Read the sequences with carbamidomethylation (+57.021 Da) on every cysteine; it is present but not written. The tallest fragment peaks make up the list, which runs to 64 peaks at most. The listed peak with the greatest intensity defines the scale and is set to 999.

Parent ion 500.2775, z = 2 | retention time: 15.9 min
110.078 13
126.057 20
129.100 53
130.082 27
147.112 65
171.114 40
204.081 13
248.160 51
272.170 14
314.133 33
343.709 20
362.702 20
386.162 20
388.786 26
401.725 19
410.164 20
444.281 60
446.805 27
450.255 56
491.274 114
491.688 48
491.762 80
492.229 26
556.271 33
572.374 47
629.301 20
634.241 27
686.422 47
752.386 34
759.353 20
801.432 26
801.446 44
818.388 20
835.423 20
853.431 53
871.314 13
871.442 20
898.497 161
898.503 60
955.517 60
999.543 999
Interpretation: TPDNKPVTK
How sure: confident
Also possible: none in contention
PTMs: none
Formula: C43H74N12O15
Matched intensity: 77%
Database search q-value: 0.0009
Source protein: Phosphoglycerate mutase (A0A1Z5LD41)
Position in protein: 214-222
Protein's organism: Ornithodoros moubata
Measured neutral mass: 998.540 Da
Order not fixed by the main ion series: P6-V7
Interpreted peaks: y(1)-H2O 129.100, y(1) 147.112, a(2) 171.114, y(2) 248.160, b(3) 314.133, y(6)²⁺ 343.709, b(4)-H2O 410.164, y(4) 444.281, precursor-H2O²⁺ 491.274, precursor-NH3²⁺ 491.762, b(5) 556.271, y(5) 572.374, y(6) 686.422, b(7) 752.386, y(7) 801.446, b(8)-H2O 835.423, b(8) 853.431, y(8) 898.497, precursor 999.543

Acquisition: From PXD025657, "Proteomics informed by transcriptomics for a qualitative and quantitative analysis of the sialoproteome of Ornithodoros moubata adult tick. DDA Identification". Species: Ornithodoros moubata. Recorded for this sample: material: saliva; time: adult. Digestion enzyme: trypsin. Instrument for these spectra: TripleTOF 6600.